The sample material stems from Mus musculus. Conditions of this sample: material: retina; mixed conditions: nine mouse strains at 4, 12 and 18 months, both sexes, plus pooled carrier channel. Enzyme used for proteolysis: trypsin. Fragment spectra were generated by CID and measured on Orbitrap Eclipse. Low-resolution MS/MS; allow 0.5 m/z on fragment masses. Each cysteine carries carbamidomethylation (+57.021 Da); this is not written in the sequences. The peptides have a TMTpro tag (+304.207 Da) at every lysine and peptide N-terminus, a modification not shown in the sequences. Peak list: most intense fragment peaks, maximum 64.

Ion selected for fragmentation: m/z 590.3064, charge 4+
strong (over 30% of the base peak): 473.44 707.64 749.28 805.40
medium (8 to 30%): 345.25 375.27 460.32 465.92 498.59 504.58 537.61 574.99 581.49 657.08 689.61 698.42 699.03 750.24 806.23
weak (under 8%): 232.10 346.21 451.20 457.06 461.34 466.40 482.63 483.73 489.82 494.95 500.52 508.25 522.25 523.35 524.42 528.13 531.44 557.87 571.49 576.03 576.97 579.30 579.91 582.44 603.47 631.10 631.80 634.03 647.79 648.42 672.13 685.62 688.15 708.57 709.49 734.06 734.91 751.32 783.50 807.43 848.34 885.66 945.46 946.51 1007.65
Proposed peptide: NALVSHLDGTTPVCEDIGR - 99%
Formula: C93[13C]7H165N27[15N]2O34S
Theoretical neutral mass: 2357.1970 Da
Share of listed intensity explained: 56%
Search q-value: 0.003
From protein: Cytochrome b-c1 complex subunit 1, mitochondrial (Uqcrc1, Q9CZ13)
Protein positions: 397-415
Residues the ladder does not order: N1-L3, V4-T10, P12-V13, G18-R19
Peak assignments:
* 232.10 = y2
* 345.25 = y3
* 460.32 = y4
* 749.28 = y6
* 375.27 = y6^2
* 945.46 = y8
* 473.44 = y8^2
* 603.47 = b3
* 657.08 = b10^2
* 707.64 = b11^2
* 805.40 = b13^2
* 885.66 = b14^2
* 1007.65 = b16^2
* 698.42 = b11-18^2
* 461.34 = y4+i
* 750.24 = y6+i